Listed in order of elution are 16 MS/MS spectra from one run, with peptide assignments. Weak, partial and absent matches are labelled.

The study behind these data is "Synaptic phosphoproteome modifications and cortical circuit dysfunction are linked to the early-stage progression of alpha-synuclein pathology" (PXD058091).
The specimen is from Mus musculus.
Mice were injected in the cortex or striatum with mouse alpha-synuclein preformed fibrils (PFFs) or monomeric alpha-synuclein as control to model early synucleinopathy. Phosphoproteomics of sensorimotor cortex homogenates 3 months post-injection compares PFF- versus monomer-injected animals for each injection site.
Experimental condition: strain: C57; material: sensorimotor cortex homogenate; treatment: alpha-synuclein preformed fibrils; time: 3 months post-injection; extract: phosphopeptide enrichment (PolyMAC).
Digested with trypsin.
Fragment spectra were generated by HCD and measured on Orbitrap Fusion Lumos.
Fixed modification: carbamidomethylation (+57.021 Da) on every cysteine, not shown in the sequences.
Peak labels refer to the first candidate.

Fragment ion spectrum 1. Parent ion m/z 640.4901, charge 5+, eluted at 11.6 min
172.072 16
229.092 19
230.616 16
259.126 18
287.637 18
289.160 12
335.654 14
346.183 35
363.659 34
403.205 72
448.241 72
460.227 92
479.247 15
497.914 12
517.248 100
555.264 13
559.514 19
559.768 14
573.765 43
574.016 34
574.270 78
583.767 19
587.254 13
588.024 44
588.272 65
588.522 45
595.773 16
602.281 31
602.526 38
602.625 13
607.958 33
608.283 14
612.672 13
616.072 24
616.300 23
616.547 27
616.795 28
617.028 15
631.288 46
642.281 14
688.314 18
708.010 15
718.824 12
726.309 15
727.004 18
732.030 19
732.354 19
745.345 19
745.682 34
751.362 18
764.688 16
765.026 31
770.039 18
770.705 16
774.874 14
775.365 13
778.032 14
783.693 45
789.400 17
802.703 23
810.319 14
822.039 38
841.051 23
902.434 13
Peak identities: int. GGG (172.072); int. GGGG (229.092); y6(2+) (230.616); y7(2+) (259.126); y8(2+) (287.637); y3 (289.160); y4 (346.183); b6-H2O(2+) (363.659); y5 (403.205); b4-H3PO4 (448.241); y6 (460.227); y7 (517.248); y8 (574.270); y9 (631.288); y10 (688.314); b6-H2O (726.309)
Possible peptides:
1) RAHT[+79.9663]PTPGIYMGRPTHSGGGGGGGGGGGGGGGGGGGR - 0.85
2) RAHTPT[+79.9663]PGIYMGRPTHSGGGGGGGGGGGGGGGGGGGR - 0.05
Mods: phosphorylation on T4; Precursor error: +2.2 ppm; Precursor neutral mass: 3197.414 Da; Order not shown by the fragments: R1-G27, G35-R37

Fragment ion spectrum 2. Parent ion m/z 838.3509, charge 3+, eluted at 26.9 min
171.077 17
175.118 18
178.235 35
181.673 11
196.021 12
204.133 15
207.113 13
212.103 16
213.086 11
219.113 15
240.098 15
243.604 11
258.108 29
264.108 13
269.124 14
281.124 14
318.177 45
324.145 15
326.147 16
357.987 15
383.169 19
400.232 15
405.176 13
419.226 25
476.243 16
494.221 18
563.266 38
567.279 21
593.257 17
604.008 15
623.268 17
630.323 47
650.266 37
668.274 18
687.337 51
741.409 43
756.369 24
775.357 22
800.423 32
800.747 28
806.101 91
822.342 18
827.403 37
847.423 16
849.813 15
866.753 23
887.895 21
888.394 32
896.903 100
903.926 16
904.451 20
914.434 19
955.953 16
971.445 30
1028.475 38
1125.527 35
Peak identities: b2-H2O (171.077); y2 (204.133); int. PGG (212.103); int. FA (219.113); b3-H2O (258.108); int. PGGG (269.124); y4 (318.177); int. PGGGG (326.147); int. PGGGGG (383.169); b4-H2O (405.176); y5 (419.226); y6 (476.243); b5 (494.221); y15-H3PO4(2+) (563.266); b6 (623.268); y8 (630.323); y9 (687.337); y10-H3PO4 (756.369); y11-H3PO4 (827.403); y26-H3PO4(2+) (896.903); y12-H3PO4 (914.434); y13-H3PO4 (971.445); y14-H3PO4 (1028.475); y15-H3PO4 (1125.527)
Possible peptides:
1) TSSFAEPGGGGGGGGGGPGGSAS[+79.9663]GPGGTGGGK - 0.85
Mods: phosphorylation on S23; Precursor error: +2.3 ppm; Precursor neutral mass: 2512.031 Da; Order not shown by the fragments: T1-A5, P7-S23, P25-G26, G31-K32

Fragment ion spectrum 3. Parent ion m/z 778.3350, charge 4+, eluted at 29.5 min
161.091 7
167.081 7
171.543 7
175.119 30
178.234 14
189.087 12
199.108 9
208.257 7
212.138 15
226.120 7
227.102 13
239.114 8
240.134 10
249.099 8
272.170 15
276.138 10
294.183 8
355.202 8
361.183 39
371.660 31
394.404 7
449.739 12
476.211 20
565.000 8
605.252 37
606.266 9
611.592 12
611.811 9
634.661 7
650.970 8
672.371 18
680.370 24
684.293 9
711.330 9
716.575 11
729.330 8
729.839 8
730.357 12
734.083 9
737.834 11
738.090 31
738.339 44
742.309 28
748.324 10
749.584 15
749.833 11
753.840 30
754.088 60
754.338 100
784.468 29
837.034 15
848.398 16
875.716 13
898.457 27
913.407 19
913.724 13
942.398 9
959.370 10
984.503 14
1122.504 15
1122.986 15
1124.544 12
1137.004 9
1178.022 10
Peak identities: y1 (175.119); b2-CH4SO (212.138); b2 (276.138); y3 (361.183); y6(2+) (371.660); y4 (476.211); y5 (605.252); y17(3+) (611.592); y6 (742.309); p-H3PO4(4+) (753.840); p-H3PO4(4+) M+1 (754.088); p-H3PO4(4+) M+2 (754.338)
Possible peptides:
1) M[+15.9949]KLDHELS[+79.9663]LDRESEAGTGSSEHEDGER - 0.25
2) M[+15.9949]KLDHELSLDRES[+79.9663]EAGTGSSEHEDGER - 0.20
3) M[+15.9949]KLDHELSLDRESEAGTGSS[+79.9663]EHEDGER - 0.15
4) M[+15.9949]KLDHELSLDRESEAGTGS[+79.9663]SEHEDGER - 0.15
Precursor neutral mass: 3109.311 Da

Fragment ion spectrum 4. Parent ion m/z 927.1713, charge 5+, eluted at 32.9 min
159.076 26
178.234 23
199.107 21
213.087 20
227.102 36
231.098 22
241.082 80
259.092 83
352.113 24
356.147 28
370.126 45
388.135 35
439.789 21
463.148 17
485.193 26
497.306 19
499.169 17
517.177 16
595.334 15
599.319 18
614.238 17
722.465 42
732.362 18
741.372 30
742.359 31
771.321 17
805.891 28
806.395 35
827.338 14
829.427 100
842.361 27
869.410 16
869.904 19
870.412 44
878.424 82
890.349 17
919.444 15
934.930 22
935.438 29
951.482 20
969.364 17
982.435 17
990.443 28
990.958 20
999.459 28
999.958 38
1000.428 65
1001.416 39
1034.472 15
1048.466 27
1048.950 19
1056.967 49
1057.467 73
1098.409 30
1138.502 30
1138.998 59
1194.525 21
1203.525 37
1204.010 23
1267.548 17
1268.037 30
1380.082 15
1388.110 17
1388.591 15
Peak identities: b2 (159.076); int. EEP (356.147); int. EEE-H2O (370.126); int. EEE (388.135); y7(2+) (439.789); b6-H3PO4 (485.193); y8(2+) (497.306); int. EEEE (517.177); y6 (722.465); y12-H2O(2+) (732.362); y12(2+) (741.372); y13(2+) (805.891); y13(2+) M+1 (806.395); y14(2+) (870.412); y15(2+) (934.930); y15(2+) M+1 (935.438); b9 (969.364); y16-H2O(2+) (990.443); y16-NH3(2+) (990.958); y16(2+) (999.459); y16(2+) M+1 (999.958); b10-H3PO4 (1000.428); y17-NH3(2+) (1048.466); y17(2+) (1056.967); y17(2+) M+1 (1057.467); b10 (1098.409); y18(2+) (1138.502); y18(2+) M+1 (1138.998); y19-NH3(2+) (1194.525); y20(2+) (1267.548)
Possible peptides:
1) SAAGS[+79.9663]EKEEEPEEEEEEEEEYDEEEEEEDDDRPPKKPR - 0.80
2) S[+79.9663]AAGSEKEEEPEEEEEEEEEYDEEEEEEDDDRPPKKPR - 0.05
Precursor neutral mass: 4630.820 Da

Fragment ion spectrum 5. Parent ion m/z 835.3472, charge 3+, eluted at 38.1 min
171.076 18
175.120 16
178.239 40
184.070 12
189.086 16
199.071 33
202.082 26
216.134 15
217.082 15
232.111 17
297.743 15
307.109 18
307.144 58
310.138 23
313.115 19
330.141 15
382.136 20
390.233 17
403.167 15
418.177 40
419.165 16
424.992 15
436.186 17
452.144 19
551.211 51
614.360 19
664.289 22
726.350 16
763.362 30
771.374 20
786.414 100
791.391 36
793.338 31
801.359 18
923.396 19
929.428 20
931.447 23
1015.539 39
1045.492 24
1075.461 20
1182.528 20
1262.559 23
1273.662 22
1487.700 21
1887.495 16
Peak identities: a2 (189.086); b2-H2O (199.071); b2 (217.082); y2 (307.144); b3-H2O (313.115); int. SNQ (330.141); y3-H2O (418.177); y3-NH3 (419.165); y3 (436.186); y4 (551.211); y5 (664.289); y6 (763.362); y13(2+) (793.338); y8-H3PO4 (931.447); y9-H3PO4 (1045.492); y13-H3PO4 (1487.700)
Possible peptides:
1) ESNSNQCVYAAHNS[+79.9663]VVIDECK - 0.90
Mods: phosphorylation on S14; Precursor error: +2.1 ppm; Precursor neutral mass: 2503.020 Da; Order not shown by the fragments: E1-S2, N3-V8, Y9-V15, C20-K21

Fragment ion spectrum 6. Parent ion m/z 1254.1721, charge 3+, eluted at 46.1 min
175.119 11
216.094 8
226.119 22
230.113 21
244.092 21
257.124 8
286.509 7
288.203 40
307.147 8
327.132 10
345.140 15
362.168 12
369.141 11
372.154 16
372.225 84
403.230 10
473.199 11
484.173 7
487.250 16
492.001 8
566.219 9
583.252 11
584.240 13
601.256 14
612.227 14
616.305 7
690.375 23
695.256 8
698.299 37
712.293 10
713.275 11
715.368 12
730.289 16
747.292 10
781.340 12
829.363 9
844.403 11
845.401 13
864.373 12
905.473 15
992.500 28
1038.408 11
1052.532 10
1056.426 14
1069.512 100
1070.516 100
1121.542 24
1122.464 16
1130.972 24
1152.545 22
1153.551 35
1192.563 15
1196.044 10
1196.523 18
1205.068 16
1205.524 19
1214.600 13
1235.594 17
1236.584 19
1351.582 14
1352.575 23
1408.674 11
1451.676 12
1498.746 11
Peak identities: y1 (175.119); y2 (288.203); y3 (403.230); y6 (690.375); y8 (905.473); y9 (992.500); y10 (1121.542); y25-H2O(2+) (1130.972); y11 (1192.563); y26(2+) (1196.523); y13 (1408.674)
Possible peptides:
1) AEEDS[+79.9663]GNQNSEQIPDGGGGGGGGSDSEAESSQSSLDLR - 0.55
2) AEEDSGNQNS[+79.9663]EQIPDGGGGGGGGSDSEAESSQSSLDLR - 0.30
Precursor neutral mass: 3759.494 Da

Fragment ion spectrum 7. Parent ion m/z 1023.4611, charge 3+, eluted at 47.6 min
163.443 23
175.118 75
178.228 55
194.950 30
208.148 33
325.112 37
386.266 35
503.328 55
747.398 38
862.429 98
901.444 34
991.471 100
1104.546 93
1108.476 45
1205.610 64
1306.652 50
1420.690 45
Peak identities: y1 (175.118); y4 (503.328); y6 (747.398); y7 (862.429); y8 (991.471); y9 (1104.546); y10 (1205.610); y11 (1306.652); y12 (1420.690)
Possible peptides:
1) KS[+79.9663]SSSVQLMESSESTNTTIEDEDTKVR - 0.15
2) KSSSS[+79.9663]VQLMESSESTNTTIEDEDTKVR - 0.15
3) KSSS[+79.9663]SVQLMESSESTNTTIEDEDTKVR - 0.15
4) KSSSSVQLMESS[+79.9663]ESTNTTIEDEDTKVR - 0.10
Precursor neutral mass: 3067.361 Da

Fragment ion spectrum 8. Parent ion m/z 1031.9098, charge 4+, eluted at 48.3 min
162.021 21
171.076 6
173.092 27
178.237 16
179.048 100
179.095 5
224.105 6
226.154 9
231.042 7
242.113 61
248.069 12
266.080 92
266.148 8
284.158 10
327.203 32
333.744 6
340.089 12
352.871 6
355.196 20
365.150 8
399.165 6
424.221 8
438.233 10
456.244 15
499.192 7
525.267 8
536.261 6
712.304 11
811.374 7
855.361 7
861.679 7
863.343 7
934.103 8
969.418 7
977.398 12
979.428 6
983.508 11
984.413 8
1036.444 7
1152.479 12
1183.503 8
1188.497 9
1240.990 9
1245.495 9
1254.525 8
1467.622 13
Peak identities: b2 (173.092); y1 (179.048); b3-H3PO4 (242.113); y2-H2O (248.069); y2 (266.080); b3 (340.089); b4-H3PO4 (355.196); y3 (365.150); b5-H3PO4 (456.244); b7 (712.304); y7 (863.343); y8 (977.398)
Possible peptides:
1) TAS[+79.9663]LTSASSVDGSRPQPCAHSDSS[+79.9663]EGMGQVNHTMEVSC - 0.10
2) TAS[+79.9663]LTSASSVDGSRPQPCAHS[+79.9663]DSSEGMGQVNHTMEVSC - 0.10
3) TAS[+79.9663]LTSASSVDGSRPQPCAHSDS[+79.9663]SEGMGQVNHTMEVSC - 0.10
4) TAS[+79.9663]LTSASS[+79.9663]VDGSRPQPCAHSDSSEGMGQVNHTMEVSC - 0.10
Precursor neutral mass: 4123.610 Da

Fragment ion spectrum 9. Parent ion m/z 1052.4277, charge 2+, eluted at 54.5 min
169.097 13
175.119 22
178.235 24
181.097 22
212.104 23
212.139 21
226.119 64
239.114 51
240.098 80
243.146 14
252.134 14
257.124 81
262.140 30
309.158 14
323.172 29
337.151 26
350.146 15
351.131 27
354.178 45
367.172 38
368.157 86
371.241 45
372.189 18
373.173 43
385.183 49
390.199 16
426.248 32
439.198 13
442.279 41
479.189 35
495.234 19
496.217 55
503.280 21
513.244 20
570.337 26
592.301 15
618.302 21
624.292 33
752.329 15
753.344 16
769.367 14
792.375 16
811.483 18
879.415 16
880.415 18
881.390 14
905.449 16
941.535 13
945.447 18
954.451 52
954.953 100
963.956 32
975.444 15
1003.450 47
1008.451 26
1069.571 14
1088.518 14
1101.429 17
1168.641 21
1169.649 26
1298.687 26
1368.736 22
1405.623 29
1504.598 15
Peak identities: y2 (262.140); y3-H2O (372.189); y3-NH3 (373.173); y3 (390.199); b4-H3PO4 (426.248); y4 (503.280); y5 (618.302); y7 (792.375); y8 (905.449); p-H3PO4(2+) (1003.450); b9-H3PO4 (1101.429)
Possible peptides:
1) S[+79.9663]RSLS[+79.9663]ESYELSSDLQDK - 0.30
2) S[+79.9663]RSLSES[+79.9663]YELSSDLQDK - 0.20
3) S[+79.9663]RSLSESY[+79.9663]ELSSDLQDK - 0.20
Precursor neutral mass: 2102.841 Da

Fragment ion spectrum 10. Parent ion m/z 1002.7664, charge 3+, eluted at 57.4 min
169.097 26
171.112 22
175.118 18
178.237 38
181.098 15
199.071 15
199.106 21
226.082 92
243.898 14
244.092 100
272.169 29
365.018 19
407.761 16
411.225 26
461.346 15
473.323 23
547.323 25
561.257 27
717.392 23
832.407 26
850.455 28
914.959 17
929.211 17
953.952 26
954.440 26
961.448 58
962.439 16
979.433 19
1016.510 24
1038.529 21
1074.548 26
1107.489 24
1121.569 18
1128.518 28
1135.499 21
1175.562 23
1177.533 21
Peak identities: y1 (175.118); b2-H2O (226.082); b2 (244.092); int. PALE (411.225); y4 (473.323); y6 (717.392); y7 (832.407); y8 (961.448); y9 (1074.548); y21-H2O(2+) (1177.533)
Possible peptides:
1) ENIPT[+79.9663]PALESTES[+79.9663]SNTTIEDEDVKAR - 0.15
2) ENIPT[+79.9663]PALESTESS[+79.9663]NTTIEDEDVKAR - 0.15
3) ENIPT[+79.9663]PALES[+79.9663]TESSNTTIEDEDVKAR - 0.10
4) ENIPT[+79.9663]PALEST[+79.9663]ESSNTTIEDEDVKAR - 0.05
Precursor neutral mass: 3005.277 Da

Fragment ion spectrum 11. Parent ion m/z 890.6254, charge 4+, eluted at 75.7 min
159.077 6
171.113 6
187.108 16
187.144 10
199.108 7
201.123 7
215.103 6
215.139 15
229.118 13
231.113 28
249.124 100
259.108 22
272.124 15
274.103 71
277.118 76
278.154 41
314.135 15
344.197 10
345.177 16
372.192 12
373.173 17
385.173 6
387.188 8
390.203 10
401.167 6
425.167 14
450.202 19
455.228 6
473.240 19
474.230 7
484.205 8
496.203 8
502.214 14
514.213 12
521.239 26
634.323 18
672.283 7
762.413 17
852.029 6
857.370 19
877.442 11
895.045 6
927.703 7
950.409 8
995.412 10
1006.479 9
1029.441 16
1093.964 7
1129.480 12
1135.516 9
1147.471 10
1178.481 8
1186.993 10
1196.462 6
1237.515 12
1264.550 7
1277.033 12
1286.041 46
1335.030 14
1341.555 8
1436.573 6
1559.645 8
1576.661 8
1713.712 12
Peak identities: int. TG (159.077); int. PT-CO (171.113); int. DV-CO (187.108); int. IT-CO (187.144); int. PT (199.108); int. VE-CO (201.123); int. DV (215.103); int. IT (215.139); int. VE (229.118); a2 (249.124); b2-H2O (259.108); int. GDV (272.124); int. TGD (274.103); b2 (277.118); y2 (278.154); int. PTD (314.135); b3-H2O (372.192); int. EDK (373.173); int. PTDA (385.173); int. ITGD (387.188); b3 (390.203); int. GDVE (401.167); y4 (450.202); b4-H2O (473.240); int. EEDK (502.214); int. PTDAE (514.213); y5 (521.239); y6 (634.323); y7 (762.413); y15-H3PO4(2+) (857.370); y8 (877.442); y16-H3PO4(2+) (950.409); y9 (1006.479); y18-H3PO4(2+) (1029.441); y19-H3PO4(2+) (1093.964); y20-H3PO4(2+) (1129.480); y10 (1135.516); y20(2+) (1178.481); y21-H3PO4(2+) (1186.993); y22-H3PO4(2+) (1237.515); y11 (1264.550); y23-H3PO4(2+) (1286.041); y23(2+) (1335.030); y14-H3PO4 (1576.661); y15-H3PO4 (1713.712)
Possible peptides:
1) EFITGDVEPTDAESAWHS[+79.9663]ENEEEDKLAGDMK - 0.99
Mods: phosphorylation on S18; Precursor error: +1.9 ppm; Precursor neutral mass: 3558.472 Da; Order not shown by the fragments: E1-F2, T4-E8, P9-D11, A12-N20, G28-D29, M30-K31

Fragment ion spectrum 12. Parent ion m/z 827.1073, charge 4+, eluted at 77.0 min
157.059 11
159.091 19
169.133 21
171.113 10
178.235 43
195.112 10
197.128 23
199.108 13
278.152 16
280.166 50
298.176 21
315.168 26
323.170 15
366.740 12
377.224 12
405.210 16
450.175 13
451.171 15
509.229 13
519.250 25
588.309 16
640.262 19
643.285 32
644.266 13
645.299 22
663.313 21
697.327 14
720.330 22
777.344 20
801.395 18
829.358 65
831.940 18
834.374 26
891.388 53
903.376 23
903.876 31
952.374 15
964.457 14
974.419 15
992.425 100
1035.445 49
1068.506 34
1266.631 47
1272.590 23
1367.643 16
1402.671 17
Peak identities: W immonium (159.091); int. PV-CO (169.133); int. PT-CO (171.113); int. PV (197.128); int. PT (199.108); int. PVT-H2O (280.166); int. PVT (298.176); y5 (405.210); y15-H2O(2+) (509.229); y7 (519.250); b5 (643.285); b10(2+) (645.299); y9 (663.313); y10 (720.330); y11 (777.344); b6 (829.358); y12 (834.374); y13 (891.388); y25-H3PO4(2+) (903.376); y25-H3PO4(2+) M+1 (903.876); y25(2+) (952.374); b18-H3PO4(2+) (964.457); b7-H2O (974.419); b7 (992.425); y15 (1035.445); b10-NH3 (1272.590); b11 (1402.671)
Possible peptides:
1) HFTEQWYPVTLPTGS[+79.9663]GGSGGMGSGGGGGSGGGSGGK - 0.40
2) HFTEQWYPVTLPTGSGGS[+79.9663]GGMGSGGGGGSGGGSGGK - 0.30
3) HFTEQWYPVTLPT[+79.9663]GSGGSGGMGSGGGGGSGGGSGGK - 0.20
Precursor neutral mass: 3304.400 Da

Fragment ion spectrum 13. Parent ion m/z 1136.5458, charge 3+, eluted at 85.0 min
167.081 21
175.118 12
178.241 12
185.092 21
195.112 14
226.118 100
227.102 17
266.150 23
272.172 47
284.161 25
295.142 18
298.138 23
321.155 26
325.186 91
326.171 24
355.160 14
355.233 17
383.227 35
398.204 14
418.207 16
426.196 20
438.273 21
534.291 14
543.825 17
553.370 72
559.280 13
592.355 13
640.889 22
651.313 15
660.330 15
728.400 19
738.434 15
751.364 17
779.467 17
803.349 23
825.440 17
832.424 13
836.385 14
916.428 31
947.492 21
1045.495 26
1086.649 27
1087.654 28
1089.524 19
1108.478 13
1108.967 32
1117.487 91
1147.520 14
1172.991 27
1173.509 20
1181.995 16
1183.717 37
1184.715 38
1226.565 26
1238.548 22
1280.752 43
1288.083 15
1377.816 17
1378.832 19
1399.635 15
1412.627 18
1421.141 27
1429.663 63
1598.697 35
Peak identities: y8-NH3(2+) (438.273); y10(2+) (543.825); y5 (553.370); y11(2+) (592.355); y12(2+) (640.889); y7 (779.467); b10 (1045.495); y10 (1086.649); y10 M+1 (1087.654); y11 (1183.717); y11 M+1 (1184.715); y12 (1280.752); y13 (1377.816)
Possible peptides:
1) YSVHSIDTAATSTT[+79.9663]PPGS[+79.9663]PPPPPPLPEPPVLK - 0.20
2) YSVHSIDTAATS[+79.9663]TTPPGS[+79.9663]PPPPPPLPEPPVLK - 0.05
3) YSVHSIDTAATST[+79.9663]TPPGS[+79.9663]PPPPPPLPEPPVLK - 0.05
4) YSVHSIDTAAT[+79.9663]STTPPGS[+79.9663]PPPPPPLPEPPVLK - 0.05
Precursor neutral mass: 3406.616 Da

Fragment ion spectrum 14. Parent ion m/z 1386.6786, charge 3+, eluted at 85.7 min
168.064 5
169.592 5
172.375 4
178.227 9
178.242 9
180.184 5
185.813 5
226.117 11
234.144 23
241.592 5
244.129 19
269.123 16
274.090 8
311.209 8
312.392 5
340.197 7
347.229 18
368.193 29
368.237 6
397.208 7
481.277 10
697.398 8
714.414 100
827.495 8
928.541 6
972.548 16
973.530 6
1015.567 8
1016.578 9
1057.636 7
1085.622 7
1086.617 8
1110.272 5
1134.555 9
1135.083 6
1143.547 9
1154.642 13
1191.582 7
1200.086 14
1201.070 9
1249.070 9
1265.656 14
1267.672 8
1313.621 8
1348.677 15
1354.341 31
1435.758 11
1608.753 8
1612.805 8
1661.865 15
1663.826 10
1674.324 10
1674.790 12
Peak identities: b3-H2O (226.117); y2 (234.144); b3 (244.129); int. PGN (269.123); y3 (347.229); int. PGNV (368.193); int. PEGL (397.208); int. PGNVI (481.277); y7-NH3 (697.398); y7 (714.414); y8 (827.495); y9 (928.541); b10 (972.548); y10 (1015.567); y10 M+1 (1016.578); a11 (1057.636); b11 (1085.622); b11 M+1 (1086.617); b12-H3PO4 (1154.642); b23-H3PO4(2+) (1200.086); b23(2+) (1249.070); y12 (1265.656); b13-NH3 (1348.677); y14 (1435.758); y16 (1661.865)
Possible peptides:
1) AATITGTLSRIS[+79.9663]LNDDEEEKGTNPEGLSYSTLPGNVISK - 0.75
Precursor neutral mass: 4157.014 Da

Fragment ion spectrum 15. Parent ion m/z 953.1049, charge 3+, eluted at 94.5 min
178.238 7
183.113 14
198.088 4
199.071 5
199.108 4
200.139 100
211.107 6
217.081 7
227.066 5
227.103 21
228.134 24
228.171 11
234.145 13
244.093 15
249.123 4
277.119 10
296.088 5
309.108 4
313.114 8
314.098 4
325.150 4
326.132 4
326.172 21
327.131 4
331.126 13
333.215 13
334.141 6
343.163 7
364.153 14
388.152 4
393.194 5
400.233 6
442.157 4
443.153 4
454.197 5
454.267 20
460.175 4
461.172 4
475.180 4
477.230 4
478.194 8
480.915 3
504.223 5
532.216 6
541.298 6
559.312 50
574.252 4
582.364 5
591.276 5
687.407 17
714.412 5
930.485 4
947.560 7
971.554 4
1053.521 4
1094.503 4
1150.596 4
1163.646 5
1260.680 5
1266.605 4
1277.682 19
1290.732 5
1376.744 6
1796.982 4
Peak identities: int. SE-H2O (199.071); int. PE-CO (199.108); a2 (200.139); b2-NH3 (211.107); int. SE (217.081); int. PE (227.103); b2 (228.134); int. VK (228.171); y2 (234.145); int. DQ (244.093); int. EF-CO (249.123); int. EF (277.119); int. DQS-H2O (313.114); b3-H2O (325.150); b3-NH3 (326.132); int. PEV (326.172); int. DQS (331.126); y3 (333.215); int. FEG (334.141); b3 (343.163); int. SEF (364.153); b4-NH3 (454.197); int. KPEV (454.267); int. NSEF (478.194); y5-H2O (541.298); y5 (559.312); y6 (687.407); y8 (947.560); y10 (1163.646); y22-H3PO4(2+) (1266.605); y11 (1277.682); y12 (1376.744)
Possible peptides:
1) NIDQSEFEGFS[+79.9663]FVNSEFLKPEVKS - 0.50
2) NIDQS[+79.9663]EFEGFSFVNSEFLKPEVKS - 0.35
Precursor neutral mass: 2856.293 Da

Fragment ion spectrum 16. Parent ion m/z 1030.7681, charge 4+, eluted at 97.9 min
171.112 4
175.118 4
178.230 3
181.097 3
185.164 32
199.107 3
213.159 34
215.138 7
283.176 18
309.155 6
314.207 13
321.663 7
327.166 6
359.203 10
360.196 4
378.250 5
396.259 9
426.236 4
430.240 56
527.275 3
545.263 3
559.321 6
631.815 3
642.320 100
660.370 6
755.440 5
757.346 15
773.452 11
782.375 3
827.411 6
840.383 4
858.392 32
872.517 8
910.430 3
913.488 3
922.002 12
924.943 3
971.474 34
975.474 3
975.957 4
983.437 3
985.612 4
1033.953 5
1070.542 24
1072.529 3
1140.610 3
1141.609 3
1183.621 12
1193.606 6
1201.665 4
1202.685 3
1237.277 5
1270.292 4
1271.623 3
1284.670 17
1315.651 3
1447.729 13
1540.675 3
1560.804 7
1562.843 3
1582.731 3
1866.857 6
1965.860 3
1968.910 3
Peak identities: int. GL (171.112); y1 (175.118); int. TP-H2O (181.097); a2 (185.164); int. TP (199.107); b2 (213.159); int. LT (215.138); int. PGK (283.176); int. PTQ-H2O (309.155); b3 (314.207); y6(2+) (321.663); int. PTQ (327.166); y3 (359.203); int. PGKL (396.259); int. PTQV (426.236); y4 (430.240); y5 (545.263); int. PGKLY (559.321); y6 (642.320); int. PGKLYT (660.370); y7 (757.346); y8-H2O (840.383); y8 (858.392); y17-NH3(2+) (913.488); y17(2+) (922.002); y9 (971.474); y10 (1070.542); b10 (1140.610); b10 M+1 (1141.609); y11 (1183.621); y33(3+) (1237.277); b23-H2O(2+) (1271.623); y12 (1284.670); y13 (1447.729); y14 (1560.804)
Possible peptides:
1) VLTPTQVMNRPSSIS[+79.9663]WDGLDPGKLYTLVLTDPDAPSR - 0.35
2) VLTPTQVMNRPSS[+79.9663]ISWDGLDPGKLYTLVLTDPDAPSR - 0.30
3) VLTPTQVMNRPS[+79.9663]SISWDGLDPGKLYTLVLTDPDAPSR - 0.30
Precursor neutral mass: 4119.043 Da